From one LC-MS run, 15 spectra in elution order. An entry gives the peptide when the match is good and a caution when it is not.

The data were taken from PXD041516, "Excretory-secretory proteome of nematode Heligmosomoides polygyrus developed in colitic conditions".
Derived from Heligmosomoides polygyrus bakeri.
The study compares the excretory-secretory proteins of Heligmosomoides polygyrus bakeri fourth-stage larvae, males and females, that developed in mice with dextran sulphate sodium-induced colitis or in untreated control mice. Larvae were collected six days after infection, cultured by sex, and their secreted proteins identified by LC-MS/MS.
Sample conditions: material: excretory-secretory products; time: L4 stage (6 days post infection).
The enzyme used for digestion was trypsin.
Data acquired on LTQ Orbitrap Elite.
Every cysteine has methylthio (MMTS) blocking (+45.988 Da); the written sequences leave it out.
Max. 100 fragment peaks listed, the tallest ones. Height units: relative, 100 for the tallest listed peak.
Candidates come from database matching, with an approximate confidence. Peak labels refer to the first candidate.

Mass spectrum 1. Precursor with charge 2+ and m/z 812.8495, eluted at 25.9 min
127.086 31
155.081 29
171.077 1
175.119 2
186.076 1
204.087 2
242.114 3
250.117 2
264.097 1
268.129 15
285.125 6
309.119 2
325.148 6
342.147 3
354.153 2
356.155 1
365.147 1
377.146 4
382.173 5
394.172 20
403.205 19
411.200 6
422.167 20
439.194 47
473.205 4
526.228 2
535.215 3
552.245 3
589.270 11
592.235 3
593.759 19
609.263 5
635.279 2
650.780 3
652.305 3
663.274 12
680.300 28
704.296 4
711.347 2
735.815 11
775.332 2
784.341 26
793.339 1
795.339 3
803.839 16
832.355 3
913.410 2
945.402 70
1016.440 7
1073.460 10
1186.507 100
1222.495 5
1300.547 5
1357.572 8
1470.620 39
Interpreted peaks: 175.119: y1 +R | 403.205: y4 +GGN | 589.270: y6 +AD | 704.296: y7 +D | 775.332: y8 +A | 832.355: y9 +G | 945.402: y10 +P(+15.99) | 473.205: y10²⁺ | 1016.440: y11 +A | 1073.460: y12 +G | 1186.507: y13 +P(+15.99) | 593.759: y13²⁺ | 1300.547: y14 +N | 650.780: y14²⁺ | 1357.572: y15 +G | 1470.620: y16 +P(+15.99) | 735.815: y16²⁺ | 784.341: y17²⁺ +P | 155.081: b2 +GP | 268.129: b3 +P(+15.99) | 325.148: b4 +G | 439.194: b5 +N | 552.245: b6 +P(+15.99) | 609.263: b7 +G | 680.300: b8 +A | 1222.495: b14 | 250.117: b3-H2O | 422.167: b5-NH3 | 535.215: b6-NH3 | 592.235: b7-NH3 | 663.274: b8-NH3 | 127.086: a2 | 411.200: a5 | 652.305: a8 | 803.839: parent-H2O²⁺ | 171.077: internal-P(+15.99)G | 242.114: internal-P(+15.99)GA | 356.155: internal-NP(+15.99)GA | 382.173: internal-PP(+15.99)GN | 526.228: internal-P(+15.99)GNP(+15.99)GA
ID: GPP(+15.99)GNP(+15.99)GAP(+15.99)GADADGGNR - 0.75; or something unlisted - 0.25

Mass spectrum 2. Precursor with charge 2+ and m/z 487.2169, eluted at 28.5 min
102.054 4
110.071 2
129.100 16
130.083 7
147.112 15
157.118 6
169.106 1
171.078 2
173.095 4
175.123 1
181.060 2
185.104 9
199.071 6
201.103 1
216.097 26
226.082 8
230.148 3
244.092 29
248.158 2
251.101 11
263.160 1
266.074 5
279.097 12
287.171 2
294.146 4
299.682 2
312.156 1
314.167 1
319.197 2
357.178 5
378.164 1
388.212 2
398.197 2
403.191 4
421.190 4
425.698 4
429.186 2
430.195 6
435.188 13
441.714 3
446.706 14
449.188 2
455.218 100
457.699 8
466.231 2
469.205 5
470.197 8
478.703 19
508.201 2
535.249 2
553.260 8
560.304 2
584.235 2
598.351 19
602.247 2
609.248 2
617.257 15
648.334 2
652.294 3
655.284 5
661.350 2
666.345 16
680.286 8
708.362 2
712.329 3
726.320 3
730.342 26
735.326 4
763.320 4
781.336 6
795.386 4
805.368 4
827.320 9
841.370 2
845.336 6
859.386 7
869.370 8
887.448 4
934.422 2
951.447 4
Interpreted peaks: 147.112: y1 +K | 294.146: y2 +M(+15.99) | 466.231: y4 +TA | 617.257: y5 +E(+21.98) | 730.342: y6 +I | 859.386: y7 +E | 430.195: y7²⁺ | 244.092: b2 +NE | 357.178: b3 +I | 508.201: b4 +E(+21.98) | 609.248: b5 +T | 680.286: b6 +A | 827.320: b7 +M(+15.99) | 230.148: y2-CH4SO | 553.260: y5-CH4SO | 666.345: y6-CH4SO | 712.329: y6-H2O | 795.386: y7-CH4SO | 841.370: y7-H2O | 398.197: y7-CH4SO²⁺ | 421.190: y7-H2O²⁺ | 226.082: b2-H2O | 763.320: b7-CH4SO | 216.097: a2 | 652.294: a6 | 455.218: parent-CH4SO²⁺ | 478.703: parent-NH3²⁺ | 102.054: imm E
ID: NEIETAM(+15.99)K with a sodium ion in place of a proton (+21.982 Da); the site is not settled - 0.90

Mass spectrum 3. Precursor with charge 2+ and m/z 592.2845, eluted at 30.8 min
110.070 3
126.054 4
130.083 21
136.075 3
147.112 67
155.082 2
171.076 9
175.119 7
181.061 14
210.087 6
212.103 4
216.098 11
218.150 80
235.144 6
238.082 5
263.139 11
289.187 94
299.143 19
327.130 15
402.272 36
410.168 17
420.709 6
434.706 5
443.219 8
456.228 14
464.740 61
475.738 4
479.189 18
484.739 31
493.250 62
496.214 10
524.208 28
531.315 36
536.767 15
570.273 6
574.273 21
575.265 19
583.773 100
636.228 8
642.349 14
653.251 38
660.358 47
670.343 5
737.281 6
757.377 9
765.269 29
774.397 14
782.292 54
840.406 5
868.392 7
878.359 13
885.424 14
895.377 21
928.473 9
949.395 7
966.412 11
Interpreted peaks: no assignments
ID: unidentified

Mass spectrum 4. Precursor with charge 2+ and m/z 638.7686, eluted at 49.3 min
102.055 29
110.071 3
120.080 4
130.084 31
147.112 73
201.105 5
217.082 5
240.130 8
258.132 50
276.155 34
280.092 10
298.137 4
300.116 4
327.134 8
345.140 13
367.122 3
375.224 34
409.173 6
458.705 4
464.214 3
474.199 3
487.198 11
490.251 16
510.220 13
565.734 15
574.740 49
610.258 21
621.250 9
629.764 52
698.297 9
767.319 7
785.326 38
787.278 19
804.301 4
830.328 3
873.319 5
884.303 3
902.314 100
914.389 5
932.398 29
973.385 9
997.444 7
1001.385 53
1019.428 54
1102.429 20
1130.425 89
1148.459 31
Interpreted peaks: 147.112: y1 +K | 276.155: y2 +E | 375.224: y3 +V | 490.251: y4 +D | 698.297: y6 +AD(+21.98) | 785.326: y7 +S | 932.398: y8 +F | 1019.428: y9 +S | 510.220: y9²⁺ | 574.740: y10²⁺ +E | 610.258: y11²⁺ +A | 345.140: b4 | 902.314: b9 | 1001.385: b10 +V | 1130.425: b11 +E | 130.084: y1-NH3 | 767.319: y7-H2O | 914.389: y8-H2O | 565.734: y10-H2O²⁺ | 327.134: b4-H2O | 474.199: b5-H2O | 884.303: b9-H2O | 973.385: a10 | 1102.429: a11 | 629.764: parent-H2O²⁺ | 217.082: internal-ES | 102.055: imm E | 120.080: imm F
ID: GAESFSADDVEK, carrying a sodium ion in place of a proton (+21.982 Da) at an undetermined site - 0.90

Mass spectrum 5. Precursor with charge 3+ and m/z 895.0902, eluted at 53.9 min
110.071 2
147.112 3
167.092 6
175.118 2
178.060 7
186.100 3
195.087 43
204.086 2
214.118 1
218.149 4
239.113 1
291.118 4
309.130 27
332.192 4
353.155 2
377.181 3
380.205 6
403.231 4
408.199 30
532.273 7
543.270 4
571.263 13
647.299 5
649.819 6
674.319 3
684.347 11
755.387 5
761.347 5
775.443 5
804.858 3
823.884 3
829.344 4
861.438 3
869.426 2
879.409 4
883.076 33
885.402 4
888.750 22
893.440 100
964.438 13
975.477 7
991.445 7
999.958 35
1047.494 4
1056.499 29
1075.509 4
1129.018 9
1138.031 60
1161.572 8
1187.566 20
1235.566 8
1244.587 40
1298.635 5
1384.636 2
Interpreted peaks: 147.112: y1 +K | 218.149: y2 +A | 332.192: y3 +N | 403.231: y4 +A | 532.273: y5 +E | 647.299: y6 +D | 861.438: y8 +TI | 975.477: y9 +N | 1161.572: y11 +SV | 1298.635: y12 +H | 649.819: y12²⁺ | 964.438: y18²⁺ | 999.958: y19²⁺ +A | 1056.499: y20²⁺ +I | 1138.031: y21²⁺ +Y | 1187.566: y22²⁺ +V | 1244.587: y23²⁺ +N | 195.087: b2 +GH | 309.130: b3 +N | 408.199: b4 +V | 571.263: b5 +Y | 684.347: b6 +I | 755.387: b7 +A | 869.426: b8 +N | 1384.636: b13 | 761.347: b14²⁺ +H | 804.858: b15²⁺ +S | 991.445: y19-NH3²⁺ | 1047.494: y20-H2O²⁺ | 1129.018: y21-H2O²⁺ | 291.118: b3-H2O | 167.092: a2 | 380.205: a4 | 543.270: a5 | 888.750: parent-H2O³⁺ | 214.118: internal-NV | 377.181: internal-NVY | 110.071: imm H
ID: GHNVYIANSNQGEHSVNTIDEANAK via the M+1 peak - 0.99

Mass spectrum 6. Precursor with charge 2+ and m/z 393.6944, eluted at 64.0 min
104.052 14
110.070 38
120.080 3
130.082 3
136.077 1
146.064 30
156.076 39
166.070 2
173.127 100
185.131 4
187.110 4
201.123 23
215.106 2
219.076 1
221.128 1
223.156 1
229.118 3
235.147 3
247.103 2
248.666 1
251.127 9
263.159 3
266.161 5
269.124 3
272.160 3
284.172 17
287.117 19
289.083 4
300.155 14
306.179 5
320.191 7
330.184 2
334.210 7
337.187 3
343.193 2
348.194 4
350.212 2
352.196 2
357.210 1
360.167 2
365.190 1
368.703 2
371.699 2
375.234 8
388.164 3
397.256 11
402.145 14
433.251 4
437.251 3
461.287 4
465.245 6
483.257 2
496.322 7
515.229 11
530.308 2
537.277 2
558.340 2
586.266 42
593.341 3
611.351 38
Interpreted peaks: 156.076: y1 +H | 287.117: y2 +M | 402.145: y3 +D | 515.229: y4 +L | 586.266: y5 +A | 201.123: b2 +SL | 272.160: b3 +A | 173.127: a2 | 229.118: internal-LD | 300.155: internal-ALD | 104.052: imm M | 110.070: imm H
ID: SLALDMH - 0.95

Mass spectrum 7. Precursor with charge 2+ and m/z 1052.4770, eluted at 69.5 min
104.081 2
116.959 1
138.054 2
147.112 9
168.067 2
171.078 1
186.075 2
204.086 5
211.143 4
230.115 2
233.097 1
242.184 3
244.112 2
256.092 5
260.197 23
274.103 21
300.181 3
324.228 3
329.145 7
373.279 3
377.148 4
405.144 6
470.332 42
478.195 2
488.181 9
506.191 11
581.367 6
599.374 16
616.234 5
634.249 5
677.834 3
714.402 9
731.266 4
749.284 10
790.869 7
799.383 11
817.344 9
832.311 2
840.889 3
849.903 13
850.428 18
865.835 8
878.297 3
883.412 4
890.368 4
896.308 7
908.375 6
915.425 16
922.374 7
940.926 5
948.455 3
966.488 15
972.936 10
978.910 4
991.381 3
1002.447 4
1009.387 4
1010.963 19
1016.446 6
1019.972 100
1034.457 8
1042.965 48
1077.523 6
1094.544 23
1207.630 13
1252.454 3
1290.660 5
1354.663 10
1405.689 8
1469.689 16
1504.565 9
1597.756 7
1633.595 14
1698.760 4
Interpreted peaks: 147.112: y1 +K | 260.197: y2 +L | 373.279: y3 +I | 470.332: y4 +P | 599.374: y5 +E | 714.402: y6 +D | 966.488: y8 +DH | 1094.544: y9 +Q | 1207.630: y10 +I | 1354.663: y11 +M(+15.99) | 677.834: y11²⁺ | 1469.689: y12 +D | 1597.756: y13 +Q | 799.383: y13²⁺ | 849.903: y14²⁺ +T | 915.425: y15²⁺ +M | 972.936: y16²⁺ +D | 1016.446: y17²⁺ +S | 274.103: b3 +ASD | 405.144: b4 +M | 506.191: b5 +T | 634.249: b6 +Q | 749.284: b7 +D | 896.308: b8 +M(+15.99) | 1009.387: b9 +I | 1504.565: b13 | 1633.595: b14 +E | 865.835: b15²⁺ +P | 922.374: b16²⁺ +I | 978.910: b17²⁺ +L | 242.184: y2-H2O | 581.367: y5-H2O | 1077.523: y9-NH3 | 1290.660: y11-CH4SO | 1405.689: y12-CH4SO | 790.869: y13-NH3²⁺ | 840.889: y14-H2O²⁺ | 256.092: b3-H2O | 488.181: b5-H2O | 616.234: b6-H2O | 731.266: b7-H2O | 832.311: b8-CH4SO | 878.297: b8-H2O | 991.381: b9-H2O | 377.148: a4 | 478.195: a5 | 1019.972: parent-CH4SO²⁺ | 1042.965: parent-H2O²⁺ | 211.143: internal-PI | 230.115: internal-TQ | 233.097: internal-MT | 324.228: internal-PIL
ID: ASDMTQDM(+15.99)IQDHDEPILK via the M+1 peak - 0.99

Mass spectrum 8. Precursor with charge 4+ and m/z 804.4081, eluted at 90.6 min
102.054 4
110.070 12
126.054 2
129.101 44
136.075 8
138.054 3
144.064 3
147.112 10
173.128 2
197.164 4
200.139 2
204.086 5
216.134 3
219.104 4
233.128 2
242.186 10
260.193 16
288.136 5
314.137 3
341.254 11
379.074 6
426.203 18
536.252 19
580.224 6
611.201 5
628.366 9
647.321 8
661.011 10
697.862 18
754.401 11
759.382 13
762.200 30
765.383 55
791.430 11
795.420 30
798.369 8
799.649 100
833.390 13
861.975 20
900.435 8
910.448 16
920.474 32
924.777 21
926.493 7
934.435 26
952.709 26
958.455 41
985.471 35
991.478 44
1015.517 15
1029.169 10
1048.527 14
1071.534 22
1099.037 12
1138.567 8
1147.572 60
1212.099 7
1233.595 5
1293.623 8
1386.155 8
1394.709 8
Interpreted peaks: 147.112: y1 +K | 260.193: y2 +L | 647.321: y5 +EEE | 833.390: y7 +AD | 934.435: y8 +T | 536.252: y9²⁺ +H | 1394.709: y12 +PII | 697.862: y12²⁺ | 754.401: y13²⁺ +L | 861.975: y15²⁺ +SK | 926.493: y16²⁺ +E | 661.011: y17³⁺ +E | 1048.527: y18²⁺ +D | 1099.037: y19²⁺ +T | 1147.572: y20²⁺ +P | 765.383: y20³⁺ | 1212.099: y21²⁺ +E | 1293.623: y22²⁺ +Y | 924.777: y24³⁺ +GE | 958.455: y25³⁺ +T | 991.478: y26³⁺ +V | 1029.169: y27³⁺ +I | 242.186: b2 +KI | 341.254: b3 +V | 628.366: b6 +TGE | 791.430: b7 +Y | 920.474: b8 +E | 1233.595: b11 +PTD | 910.448: b16²⁺ | 1015.517: b18²⁺ +PI | 985.471: b26³⁺ | 129.101: y1-H2O | 1138.567: y20-H2O²⁺ | 799.649: parent-H2O⁴⁺ | 216.134: internal-SK | 314.137: internal-PTD | 102.054: imm E | 110.070: imm H | 136.075: imm Y
ID: KIVTGEYEPTDEESKLPIIHTADEEELK via the M+1 peak - 0.99

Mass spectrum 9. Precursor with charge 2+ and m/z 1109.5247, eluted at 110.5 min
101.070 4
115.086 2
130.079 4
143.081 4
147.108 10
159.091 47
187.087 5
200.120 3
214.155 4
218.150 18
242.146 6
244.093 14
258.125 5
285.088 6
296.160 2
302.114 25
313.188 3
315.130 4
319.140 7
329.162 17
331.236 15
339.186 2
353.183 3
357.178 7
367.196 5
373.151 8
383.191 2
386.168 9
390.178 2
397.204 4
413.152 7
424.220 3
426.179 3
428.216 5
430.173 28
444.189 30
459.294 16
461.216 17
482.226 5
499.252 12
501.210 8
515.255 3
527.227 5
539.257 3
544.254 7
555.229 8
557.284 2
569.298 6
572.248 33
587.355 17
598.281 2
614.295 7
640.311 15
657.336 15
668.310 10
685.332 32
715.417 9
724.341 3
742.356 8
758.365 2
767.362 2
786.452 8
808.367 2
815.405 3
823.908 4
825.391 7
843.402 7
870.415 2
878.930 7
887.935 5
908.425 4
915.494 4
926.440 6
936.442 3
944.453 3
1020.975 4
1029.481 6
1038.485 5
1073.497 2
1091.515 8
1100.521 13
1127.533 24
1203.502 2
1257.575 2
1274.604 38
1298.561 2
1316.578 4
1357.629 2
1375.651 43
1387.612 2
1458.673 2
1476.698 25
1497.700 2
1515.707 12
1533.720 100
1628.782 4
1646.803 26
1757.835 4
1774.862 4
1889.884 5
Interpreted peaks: 218.150: y2 +AK | 331.236: y3 +L | 459.294: y4 +Q | 587.355: y5 +Q | 715.417: y6 +Q | 786.452: y7 +A | 915.494: y8 +E | 1127.533: y10 +N(-17.03)D | 1274.604: y11 +F | 1375.651: y12 +T | 1476.698: y13 +T | 1533.720: y14 +G | 767.362: y14²⁺ | 1646.803: y15 +L | 823.908: y15²⁺ | 1774.862: y16 +Q | 887.935: y16²⁺ | 1889.884: y17 +D | 1038.485: y18²⁺ +W | 143.081: b2 +AA | 329.162: b3 +W | 444.189: b4 +D | 572.248: b5 +Q | 685.332: b6 +L | 742.356: b7 +G | 843.402: b8 +T | 944.453: b9 +T | 1091.515: b10 +F | 1257.575: y11-NH3 | 1357.629: y12-H2O | 1515.707: y14-H2O | 758.365: y14-H2O²⁺ | 1628.782: y15-H2O | 1757.835: y16-NH3 | 878.930: y16-H2O²⁺ | 936.442: y17-H2O²⁺ | 1029.481: y18-H2O²⁺ | 426.179: b4-H2O | 668.310: b6-NH3 | 724.341: b7-H2O | 825.391: b8-H2O | 926.440: b9-H2O | 1073.497: b10-H2O | 115.086: a2 | 544.254: a5 | 657.336: a6 | 815.405: a8 | 1100.521: parent-H2O²⁺ | 244.093: internal-DQ | 258.125: internal-AW | 302.114: internal-WD | 313.188: internal-QLA | 357.178: internal-DQL | 373.151: internal-AWD | 430.173: internal-WDQ | 501.210: internal-AWDQ | 101.070: imm Q | 159.091: imm W
ID: AAWDQLGTTFN(-17.03)DEAQQQLAK - 0.75; or something unlisted - 0.25

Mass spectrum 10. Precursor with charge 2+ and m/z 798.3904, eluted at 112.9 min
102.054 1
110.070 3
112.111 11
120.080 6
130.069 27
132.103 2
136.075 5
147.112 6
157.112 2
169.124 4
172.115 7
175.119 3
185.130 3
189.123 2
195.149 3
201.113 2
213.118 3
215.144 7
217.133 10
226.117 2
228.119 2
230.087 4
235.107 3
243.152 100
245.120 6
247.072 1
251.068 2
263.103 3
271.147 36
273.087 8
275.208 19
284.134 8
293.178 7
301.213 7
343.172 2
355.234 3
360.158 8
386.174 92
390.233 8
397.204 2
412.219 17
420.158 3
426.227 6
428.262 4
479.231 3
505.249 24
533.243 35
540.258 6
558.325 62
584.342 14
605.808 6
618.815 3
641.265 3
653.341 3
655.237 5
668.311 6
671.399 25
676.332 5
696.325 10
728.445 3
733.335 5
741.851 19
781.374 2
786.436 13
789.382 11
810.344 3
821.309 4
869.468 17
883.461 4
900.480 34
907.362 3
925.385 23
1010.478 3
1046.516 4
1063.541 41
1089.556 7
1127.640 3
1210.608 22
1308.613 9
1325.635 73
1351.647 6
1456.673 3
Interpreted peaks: 147.112: y1 +K | 275.208: y2 +K | 390.233: y3 +D | 558.325: y5 +PA | 671.399: y6 +L | 786.436: y7 +D | 900.480: y8 +N | 1063.541: y9 +Y | 1210.608: y10 +F | 605.808: y10²⁺ | 1325.635: y11 +D | 1456.673: y12 +M | 271.147: b2 +(+26.02)-IM | 386.174: b3 +D | 533.243: b4 +F | 810.344: b6 +YN | 925.385: b7 +D | 883.461: y8-NH3 | 1046.516: y9-NH3 | 1308.613: y11-NH3 | 907.362: b7-H2O | 112.111: a1 | 243.152: a2 | 505.249: a4 | 789.382: parent-H2O²⁺ | 235.107: internal-DF-CO | 247.072: internal-MD | 263.103: internal-DF | 412.219: internal-PADK | 120.080: imm F | 136.075: imm Y
ID: (+26.02)-IMDFYNDLPADKK - 0.85; or something unlisted - 0.15

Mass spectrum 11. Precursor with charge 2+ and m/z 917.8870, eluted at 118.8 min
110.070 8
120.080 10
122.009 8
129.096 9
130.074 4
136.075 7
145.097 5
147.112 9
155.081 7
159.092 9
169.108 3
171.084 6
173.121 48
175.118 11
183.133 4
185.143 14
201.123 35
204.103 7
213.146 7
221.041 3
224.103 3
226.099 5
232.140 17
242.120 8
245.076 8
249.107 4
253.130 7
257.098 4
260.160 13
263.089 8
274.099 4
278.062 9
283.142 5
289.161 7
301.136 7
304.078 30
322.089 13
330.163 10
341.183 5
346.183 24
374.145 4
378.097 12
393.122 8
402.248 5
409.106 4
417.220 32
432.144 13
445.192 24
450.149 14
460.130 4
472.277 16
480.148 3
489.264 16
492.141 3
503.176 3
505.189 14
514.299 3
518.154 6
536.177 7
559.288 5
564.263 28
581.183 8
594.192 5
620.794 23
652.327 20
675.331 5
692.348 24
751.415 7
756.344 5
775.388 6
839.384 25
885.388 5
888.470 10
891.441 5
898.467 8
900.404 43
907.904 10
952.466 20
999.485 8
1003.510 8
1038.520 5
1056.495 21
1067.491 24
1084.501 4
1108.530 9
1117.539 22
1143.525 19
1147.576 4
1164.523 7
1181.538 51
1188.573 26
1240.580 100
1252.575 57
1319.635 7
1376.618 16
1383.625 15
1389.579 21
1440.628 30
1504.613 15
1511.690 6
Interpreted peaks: 175.118: y1 +R | 232.140: y2 +G | 346.183: y3 +N | 417.220: y4 +A | 692.348: y6 +QF | 839.384: y7 +M(+15.99) | 952.466: y8 +L | 1067.491: y9 +D | 1181.538: y10 +N | 1252.575: y11 +A | 1383.625: y12 +M | 1440.628: y13 +G | 756.344: y14²⁺ +A | 322.089: b3 +ATC | 393.122: b4 +A | 450.149: b5 +G | 581.183: b6 +M | 775.388: y7-CH4SO | 888.470: y8-CH4SO | 1117.539: y10-CH4SO | 1164.523: y10-NH3 | 1188.573: y11-CH4SO | 155.081: b2-H2O | 304.078: b3-H2O | 145.097: a2 | 278.062: internal-CAG | 409.106: internal-CAGM | 120.080: imm F
ID: ATCAGMANDLM(+15.99)QFANGR via the M+2 peak - 0.99

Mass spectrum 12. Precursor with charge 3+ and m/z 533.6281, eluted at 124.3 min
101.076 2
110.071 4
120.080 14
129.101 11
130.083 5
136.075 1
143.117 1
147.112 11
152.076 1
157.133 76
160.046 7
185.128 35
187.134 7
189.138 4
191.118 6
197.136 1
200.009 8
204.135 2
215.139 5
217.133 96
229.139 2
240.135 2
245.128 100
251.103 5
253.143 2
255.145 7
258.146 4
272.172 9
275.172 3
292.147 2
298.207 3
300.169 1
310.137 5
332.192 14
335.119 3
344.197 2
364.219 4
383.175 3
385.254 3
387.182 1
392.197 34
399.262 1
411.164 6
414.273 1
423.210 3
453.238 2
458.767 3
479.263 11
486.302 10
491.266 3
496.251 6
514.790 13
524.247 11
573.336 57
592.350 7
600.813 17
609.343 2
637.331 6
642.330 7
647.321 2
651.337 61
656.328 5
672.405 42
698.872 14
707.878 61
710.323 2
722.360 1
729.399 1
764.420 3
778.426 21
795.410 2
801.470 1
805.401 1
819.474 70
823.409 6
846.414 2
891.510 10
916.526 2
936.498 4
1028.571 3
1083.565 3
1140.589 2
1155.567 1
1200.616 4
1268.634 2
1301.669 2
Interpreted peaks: 147.112: y1 +K | 275.172: y2 +Q | 332.192: y3 +G | 479.263: y4 +F | 240.135: y4²⁺ | 592.350: y5 +L | 778.426: y6 +W | 891.510: y7 +I | 1028.571: y8 +H | 514.790: y8²⁺ | 1200.616: y10 +GD | 600.813: y10²⁺ | 1301.669: y11 +T | 651.337: y11²⁺ | 707.878: y12²⁺ +L | 764.420: y13²⁺ +L | 185.128: b2 +AL | 399.262: b4 +LT | 129.101: y1-H2O | 258.146: y2-NH3 | 642.330: y11-H2O²⁺ | 698.872: y12-H2O²⁺ | 157.133: a2 | 411.164: internal-TGDH | 110.071: imm H | 120.080: imm F
ID: ALLTGDHIWLFGQK - 0.99

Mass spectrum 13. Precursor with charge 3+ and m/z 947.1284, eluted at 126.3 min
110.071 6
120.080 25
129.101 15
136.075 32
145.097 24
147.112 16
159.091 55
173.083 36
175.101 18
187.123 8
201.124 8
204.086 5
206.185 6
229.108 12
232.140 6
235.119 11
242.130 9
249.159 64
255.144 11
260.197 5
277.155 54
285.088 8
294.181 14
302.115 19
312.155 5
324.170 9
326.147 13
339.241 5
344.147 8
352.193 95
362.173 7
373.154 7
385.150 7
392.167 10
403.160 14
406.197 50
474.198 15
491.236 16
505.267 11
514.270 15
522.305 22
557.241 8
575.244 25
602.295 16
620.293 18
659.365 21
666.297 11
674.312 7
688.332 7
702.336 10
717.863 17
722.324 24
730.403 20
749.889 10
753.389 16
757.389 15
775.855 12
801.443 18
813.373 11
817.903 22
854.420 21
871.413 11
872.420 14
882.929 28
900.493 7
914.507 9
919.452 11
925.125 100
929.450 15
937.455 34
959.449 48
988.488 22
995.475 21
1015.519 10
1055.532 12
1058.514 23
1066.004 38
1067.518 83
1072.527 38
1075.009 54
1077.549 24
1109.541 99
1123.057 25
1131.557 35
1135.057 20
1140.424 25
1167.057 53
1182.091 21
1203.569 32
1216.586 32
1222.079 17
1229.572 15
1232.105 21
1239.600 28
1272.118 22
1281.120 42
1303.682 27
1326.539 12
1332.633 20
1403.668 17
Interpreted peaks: 147.112: y1 +K | 294.181: y2 +F | 514.270: y4 +GY | 757.389: y6 +KD | 872.420: y7 +D | 959.449: y8 +S | 1072.527: y9 +L | 1203.569: y10 +M | 602.295: y10²⁺ | 1332.633: y11 +E | 1403.668: y12 +A | 702.336: y12²⁺ | 775.855: y13²⁺ +M(+15.99) | 882.929: y15²⁺ +TL | 1109.541: y19²⁺ | 1167.057: y20²⁺ +D | 1216.586: y21²⁺ +V | 1281.120: y22²⁺ +E | 277.155: b2 +LY | 406.197: b3 +E | 505.267: b4 +V | 620.293: b5 +D | 717.863: b12²⁺ | 753.389: b13²⁺ +A | 817.903: b14²⁺ +E | 129.101: y1-H2O | 854.420: y7-H2O | 995.475: y17-H2O²⁺ | 1077.549: y19-CH4SO²⁺ | 1135.057: y20-CH4SO²⁺ | 1272.118: y22-H2O²⁺ | 1055.532: b9-H2O | 249.159: a2 | 925.125: parent-CH4SO³⁺ | 201.124: internal-LS | 312.155: internal-VDP | 339.241: internal-PLK | 344.147: internal-EVD | 362.173: internal-TLM(+15.99) | 120.080: imm F | 136.075: imm Y
ID: LYEVDPLKDTLM(+15.99)AEMLSDKDGYFK via the M+2 peak - 0.80; or LYEVDP(+15.99)LKDTLMAEMLSDKDGYFK via the M+2 peak - 0.20
Positional isomers that this scan does not fully resolve.

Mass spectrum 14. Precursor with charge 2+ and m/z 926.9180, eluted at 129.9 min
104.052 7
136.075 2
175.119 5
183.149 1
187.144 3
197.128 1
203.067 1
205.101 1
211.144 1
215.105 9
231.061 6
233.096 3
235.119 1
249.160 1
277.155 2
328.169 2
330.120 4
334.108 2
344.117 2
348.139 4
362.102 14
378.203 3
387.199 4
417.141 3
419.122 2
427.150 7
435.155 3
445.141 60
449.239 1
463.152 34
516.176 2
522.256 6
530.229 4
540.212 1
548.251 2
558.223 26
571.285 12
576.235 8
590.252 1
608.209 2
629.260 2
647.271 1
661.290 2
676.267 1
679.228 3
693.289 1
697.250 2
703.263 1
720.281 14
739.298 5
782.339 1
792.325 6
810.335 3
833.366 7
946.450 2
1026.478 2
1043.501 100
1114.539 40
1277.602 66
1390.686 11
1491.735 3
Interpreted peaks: 175.119: y1 +R | 387.199: y3 +PD | 571.285: y5 +P(+15.99)A | 720.281: y6 +C | 833.366: y7 +L | 946.450: y8 +I | 1043.501: y9 +P | 522.256: y9²⁺ | 1114.539: y10 +A | 1277.602: y11 +Y | 1390.686: y12 +I | 1491.735: y13 +T | 231.061: b2 +DD | 362.102: b3 +M | 463.152: b4 +T | 576.235: b5 +I | 739.298: b6 +Y | 810.335: b7 +A | 1026.478: y9-NH3 | 445.141: b4-H2O | 558.223: b5-H2O | 792.325: b7-H2O | 203.067: a2 | 334.108: a3 | 435.155: a4 | 782.339: a7 | 183.149: internal-PI-CO | 205.101: internal-MT-CO | 211.144: internal-PI | 233.096: internal-MT | 249.160: internal-IY-CO | 277.155: internal-IY | 378.203: internal-TIY | 449.239: internal-TIYA | 104.052: imm M | 136.075: imm Y
ID: DDMTIYAPILCP(+15.99)APDR - 0.70; or something unlisted - 0.30

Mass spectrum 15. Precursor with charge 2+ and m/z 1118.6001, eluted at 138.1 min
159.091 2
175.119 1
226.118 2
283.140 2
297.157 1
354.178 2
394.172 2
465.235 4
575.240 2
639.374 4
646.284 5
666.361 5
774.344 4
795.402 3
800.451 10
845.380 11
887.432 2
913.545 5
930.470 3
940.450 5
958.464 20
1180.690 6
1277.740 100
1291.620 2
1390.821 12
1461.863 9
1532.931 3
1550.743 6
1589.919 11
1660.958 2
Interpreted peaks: 175.119: y1 +R | 800.451: y7 | 1180.690: y11 | 1277.740: y12 +P | 639.374: y12²⁺ | 1390.821: y13 +L | 1461.863: y14 +A | 1589.919: y16 +GA | 1660.958: y17 +A | 646.284: b6 | 774.344: b8 +GA | 845.380: b9 +A | 958.464: b10 +L | 940.450: b10-H2O | 930.470: a10 | 226.118: internal-PQ | 283.140: internal-GPQ | 297.157: internal-PQA | 354.178: internal-GPQA
ID: YEGPQAGAALPPAVLPLGNMIR via the M+1 peak - 0.90